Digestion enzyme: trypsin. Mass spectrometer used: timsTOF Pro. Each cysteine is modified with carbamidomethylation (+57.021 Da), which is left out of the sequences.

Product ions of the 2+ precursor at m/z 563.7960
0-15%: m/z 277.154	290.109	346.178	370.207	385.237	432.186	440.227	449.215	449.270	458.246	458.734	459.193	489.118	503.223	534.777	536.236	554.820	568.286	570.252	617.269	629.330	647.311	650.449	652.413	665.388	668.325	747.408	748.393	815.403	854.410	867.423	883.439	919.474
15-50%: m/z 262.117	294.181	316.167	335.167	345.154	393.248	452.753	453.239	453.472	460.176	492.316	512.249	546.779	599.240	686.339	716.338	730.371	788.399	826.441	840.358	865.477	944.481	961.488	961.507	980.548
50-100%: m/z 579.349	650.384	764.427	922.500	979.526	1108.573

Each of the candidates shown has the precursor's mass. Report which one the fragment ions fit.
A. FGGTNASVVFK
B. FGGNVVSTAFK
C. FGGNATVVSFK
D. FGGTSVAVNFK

A.

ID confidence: 99%
Peak assignments: b3+ (262.117) | y2-NH3+ (277.154) | y2+ (294.181) | b4-H2O+ (345.154) | y3+ (393.248) | y9-H2O++ (452.753) | y9-NH3++ (453.239) | b5-H2O+ (459.193) | b5-NH3+ (460.176) | y4+ (492.316) | y5+ (579.349) | b7-H2O+ (617.269) | y6+ (650.384) | b8-H2O+ (716.338) | y7-NH3+ (747.408) | y7+ (764.427) | b9-H2O+ (815.403) | y8+ (865.477) | y9+ (922.500) | y10-H2O+ (961.507) | y10+ (979.526)